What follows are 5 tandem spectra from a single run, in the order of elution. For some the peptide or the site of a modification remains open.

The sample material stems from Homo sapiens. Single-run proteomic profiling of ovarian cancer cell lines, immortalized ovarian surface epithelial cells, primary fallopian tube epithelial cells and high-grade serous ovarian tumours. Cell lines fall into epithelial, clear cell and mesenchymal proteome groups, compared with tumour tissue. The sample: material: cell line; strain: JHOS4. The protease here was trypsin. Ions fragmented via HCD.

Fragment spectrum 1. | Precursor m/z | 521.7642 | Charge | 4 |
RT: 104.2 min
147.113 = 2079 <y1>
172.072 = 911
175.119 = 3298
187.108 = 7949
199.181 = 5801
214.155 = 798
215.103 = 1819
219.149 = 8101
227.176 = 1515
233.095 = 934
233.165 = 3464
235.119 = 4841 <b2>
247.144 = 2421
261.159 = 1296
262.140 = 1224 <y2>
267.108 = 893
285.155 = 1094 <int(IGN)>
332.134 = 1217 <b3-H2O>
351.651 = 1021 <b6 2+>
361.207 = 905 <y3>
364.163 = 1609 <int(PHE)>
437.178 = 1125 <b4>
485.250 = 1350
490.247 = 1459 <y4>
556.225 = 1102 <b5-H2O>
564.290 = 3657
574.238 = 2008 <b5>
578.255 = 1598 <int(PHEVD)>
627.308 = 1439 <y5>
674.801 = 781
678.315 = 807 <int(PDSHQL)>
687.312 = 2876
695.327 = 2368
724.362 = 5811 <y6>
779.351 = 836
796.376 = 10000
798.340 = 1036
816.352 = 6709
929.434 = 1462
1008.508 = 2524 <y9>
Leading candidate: HPDSHQLFIGNLPHEVDK selected as M+1
Confidence in the match: good, 85%
Could also be: none in contention
Mods: none; Chemical formula: C93H139N27O28; Explained intensity: 31%; Protein's organism: Homo sapiens

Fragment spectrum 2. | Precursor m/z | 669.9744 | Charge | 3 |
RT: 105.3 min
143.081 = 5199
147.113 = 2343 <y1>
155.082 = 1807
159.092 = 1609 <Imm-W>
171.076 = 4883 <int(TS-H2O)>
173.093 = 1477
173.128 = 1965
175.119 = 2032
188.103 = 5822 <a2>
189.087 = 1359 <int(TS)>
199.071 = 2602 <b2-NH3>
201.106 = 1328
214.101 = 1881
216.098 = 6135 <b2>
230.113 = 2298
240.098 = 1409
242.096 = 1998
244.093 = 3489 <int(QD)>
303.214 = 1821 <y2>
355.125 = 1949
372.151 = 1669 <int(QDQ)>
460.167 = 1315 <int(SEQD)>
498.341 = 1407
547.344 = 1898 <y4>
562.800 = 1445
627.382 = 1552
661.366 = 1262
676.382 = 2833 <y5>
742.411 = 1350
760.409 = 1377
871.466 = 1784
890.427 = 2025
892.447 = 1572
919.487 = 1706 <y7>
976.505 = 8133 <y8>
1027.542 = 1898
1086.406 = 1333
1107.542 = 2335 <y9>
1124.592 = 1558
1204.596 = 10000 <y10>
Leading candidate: NTSEQDQPMGGWEMIRK selected as M+1
Confidence in the match: good, 90%
Could also be: none in contention
Mods: none; Chemical formula: C83H131N25O29S2; Explained intensity: 59%; Protein's organism: Homo sapiens

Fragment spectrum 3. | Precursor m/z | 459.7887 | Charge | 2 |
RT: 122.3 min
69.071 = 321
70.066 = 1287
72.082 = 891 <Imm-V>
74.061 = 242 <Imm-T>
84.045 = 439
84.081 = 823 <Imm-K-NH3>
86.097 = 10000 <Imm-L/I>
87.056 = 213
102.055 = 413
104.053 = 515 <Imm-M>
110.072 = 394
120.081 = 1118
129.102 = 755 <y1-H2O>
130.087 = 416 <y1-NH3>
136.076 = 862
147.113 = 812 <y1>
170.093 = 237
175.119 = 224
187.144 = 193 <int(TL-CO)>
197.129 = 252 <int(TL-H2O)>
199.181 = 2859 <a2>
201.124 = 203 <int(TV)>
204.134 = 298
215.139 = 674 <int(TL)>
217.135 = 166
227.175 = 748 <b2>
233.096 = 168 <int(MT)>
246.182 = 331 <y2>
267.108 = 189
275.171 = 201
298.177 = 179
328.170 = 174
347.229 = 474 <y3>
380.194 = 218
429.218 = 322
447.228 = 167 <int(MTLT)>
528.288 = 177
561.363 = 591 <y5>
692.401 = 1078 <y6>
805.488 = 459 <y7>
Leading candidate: ILMTLTVK
Confidence in the match: firm, 99%
Could also be: none in contention
Mods: none; Chemical formula: C42H79N9O11S; Explained intensity: 75%; Protein's organism: Homo sapiens

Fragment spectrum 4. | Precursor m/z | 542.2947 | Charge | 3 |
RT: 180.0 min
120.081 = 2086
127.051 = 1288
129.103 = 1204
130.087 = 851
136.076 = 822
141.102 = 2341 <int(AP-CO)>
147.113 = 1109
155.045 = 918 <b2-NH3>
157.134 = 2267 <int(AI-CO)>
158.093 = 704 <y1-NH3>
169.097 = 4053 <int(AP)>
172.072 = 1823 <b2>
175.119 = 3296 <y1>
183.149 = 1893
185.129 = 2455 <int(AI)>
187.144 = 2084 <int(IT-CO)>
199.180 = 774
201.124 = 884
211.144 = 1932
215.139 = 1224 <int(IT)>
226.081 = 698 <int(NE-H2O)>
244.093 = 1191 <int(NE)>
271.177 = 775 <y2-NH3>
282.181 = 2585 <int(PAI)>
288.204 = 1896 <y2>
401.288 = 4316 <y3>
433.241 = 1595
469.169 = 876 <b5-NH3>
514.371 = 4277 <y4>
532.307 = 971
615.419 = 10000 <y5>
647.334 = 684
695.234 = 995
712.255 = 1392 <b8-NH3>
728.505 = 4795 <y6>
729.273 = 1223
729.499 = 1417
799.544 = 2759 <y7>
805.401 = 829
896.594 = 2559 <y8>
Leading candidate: GNENAN[Deamidated]GAPAITLLIR
Confidence in the match: fair, 75%
Could also be: GNEN[Deamidated]ANGAPAITLLIR (speculative, 20%)
Localization is not certain.
Protein's organism: Homo sapiens

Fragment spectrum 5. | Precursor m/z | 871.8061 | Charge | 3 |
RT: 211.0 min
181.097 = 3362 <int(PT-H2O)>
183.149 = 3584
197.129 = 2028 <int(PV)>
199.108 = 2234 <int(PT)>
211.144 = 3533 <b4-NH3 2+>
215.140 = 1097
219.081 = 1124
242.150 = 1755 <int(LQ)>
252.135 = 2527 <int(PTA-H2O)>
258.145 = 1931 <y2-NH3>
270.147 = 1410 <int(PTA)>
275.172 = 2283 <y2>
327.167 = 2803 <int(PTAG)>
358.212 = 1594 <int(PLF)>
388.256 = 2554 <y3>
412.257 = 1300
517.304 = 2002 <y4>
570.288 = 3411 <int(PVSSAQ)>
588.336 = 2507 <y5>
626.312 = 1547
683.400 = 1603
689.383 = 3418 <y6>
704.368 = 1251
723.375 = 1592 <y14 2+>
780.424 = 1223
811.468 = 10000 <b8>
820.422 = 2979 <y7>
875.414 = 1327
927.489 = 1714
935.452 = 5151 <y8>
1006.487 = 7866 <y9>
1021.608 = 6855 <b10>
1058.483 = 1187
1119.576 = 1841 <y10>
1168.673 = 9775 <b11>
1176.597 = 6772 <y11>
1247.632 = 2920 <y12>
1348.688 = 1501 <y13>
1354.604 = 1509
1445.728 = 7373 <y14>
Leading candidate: KLPVSSAQPLFPTAGLADMTAELQK
Confidence in the match: firm, 99%
Could also be: none in contention
Mods: none; Chemical formula: C117H193N29O36S; Explained intensity: 85%; Protein's organism: Homo sapiens